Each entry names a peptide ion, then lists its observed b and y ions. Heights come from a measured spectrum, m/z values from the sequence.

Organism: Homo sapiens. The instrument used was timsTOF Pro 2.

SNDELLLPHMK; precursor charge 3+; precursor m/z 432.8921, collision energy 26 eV
317.109 697 b3
415.212 444 y3
446.152 354 b4
512.265 999 y4
559.236 385 b5
625.349 669 y5
672.320 565 b6
738.433 482 y6
851.517 288 y7

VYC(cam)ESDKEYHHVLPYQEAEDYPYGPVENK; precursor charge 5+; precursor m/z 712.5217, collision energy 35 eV
322.174 528 y6 2+
390.198 305 y3
423.170 67 b3
452.232 788 y8 2+
489.267 736 y4
506.208 565 b8 2+
552.212 97 b4
586.320 619 y5
643.341 999 y6
724.799 397 b11 2+
774.333 345 b12 2+
806.404 248 y7
830.875 593 b13 2+
879.401 362 b14 2+
903.457 382 y8
960.933 208 b15 2+
1024.962 721 b16 2+
1066.520 265 y9
1089.484 260 b17 2+
1124.531 141 y19 2+
1125.002 191 b18 2+

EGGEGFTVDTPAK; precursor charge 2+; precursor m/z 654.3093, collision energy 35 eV
244.093 849 b3
315.203 740 y3
373.135 376 b4
416.250 376 y4
430.157 283 b5
531.277 611 y5
577.225 392 b6
630.346 538 y6
678.273 793 b7
731.393 999 y7
878.462 364 y8
935.483 667 y9
1064.526 659 y10
1121.547 311 y11
1178.569 311 y12

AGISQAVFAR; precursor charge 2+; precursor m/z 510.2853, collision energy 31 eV
329.182 515 b4
393.224 637 y3
492.293 372 y4
528.278 512 b6
563.330 999 y5
691.389 543 y6
778.421 512 y7
845.452 38 b9